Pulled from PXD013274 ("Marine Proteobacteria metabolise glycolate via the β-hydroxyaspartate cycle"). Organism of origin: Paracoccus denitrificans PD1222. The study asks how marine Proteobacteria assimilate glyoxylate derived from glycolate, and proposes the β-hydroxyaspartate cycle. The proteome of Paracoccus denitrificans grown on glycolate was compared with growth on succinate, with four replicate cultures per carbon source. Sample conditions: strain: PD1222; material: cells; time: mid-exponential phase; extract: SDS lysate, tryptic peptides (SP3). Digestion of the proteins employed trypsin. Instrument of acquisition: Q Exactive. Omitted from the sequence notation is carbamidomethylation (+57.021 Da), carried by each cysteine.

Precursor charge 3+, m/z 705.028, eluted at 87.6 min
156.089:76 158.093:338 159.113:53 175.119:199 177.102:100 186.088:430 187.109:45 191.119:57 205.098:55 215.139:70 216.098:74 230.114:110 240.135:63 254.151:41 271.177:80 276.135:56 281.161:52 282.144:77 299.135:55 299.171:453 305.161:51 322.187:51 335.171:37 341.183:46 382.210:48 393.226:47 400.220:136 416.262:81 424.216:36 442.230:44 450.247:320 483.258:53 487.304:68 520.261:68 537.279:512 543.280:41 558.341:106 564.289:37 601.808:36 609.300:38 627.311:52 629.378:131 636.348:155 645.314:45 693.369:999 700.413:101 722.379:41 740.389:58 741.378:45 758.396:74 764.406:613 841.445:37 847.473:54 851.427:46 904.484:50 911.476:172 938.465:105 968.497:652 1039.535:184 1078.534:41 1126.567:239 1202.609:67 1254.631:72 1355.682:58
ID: NALTTSGLTQSAGFAGVSGAFR, 99%
Molecular formula: C91H145N27O31 | Share of listed intensity explained: 81% | Cleavages seen: 17 of 21 | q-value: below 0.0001 | Protein match: Amino acid/amide ABC transporter substrate-binding protein, HAAT family (Pden_3957, A1B929) | Location: 343-364 | Measured neutral mass: 2112.062 Da | Order not fixed by the main ion series: N1-A2, T5-L8
Matched peaks: 158.093 is a2, 159.113 is int(VS-CO), 175.119 is y1, 177.102 is int(GF-CO), 186.088 is b2, 187.109 is int(VS), 205.098 is int(GF), 215.139 is int(LT), 216.098 is int(QS), 230.114 is int(TQ), 271.177 is a3, 276.135 is int(AGF), 281.161 is b3-H2O, 282.144 is b3-NH3, 299.171 is b3, 305.161 is y2-NH3, 322.187 is y2, 382.210 is b4-H2O, 393.226 is y3, 400.220 is b4, 450.247 is y4, 483.258 is b5-H2O, 537.279 is y5, 627.311 is b7-H2O, 636.348 is y6, 693.369 is y7, 740.389 is b8-H2O, 741.378 is b8-NH3, 764.406 is y8, 841.445 is b9-H2O, 911.476 is y9, 968.497 is y10, 1039.535 is y11, 1126.567 is y12, 1202.609 is b13, 1254.631 is y13, 1355.682 is y14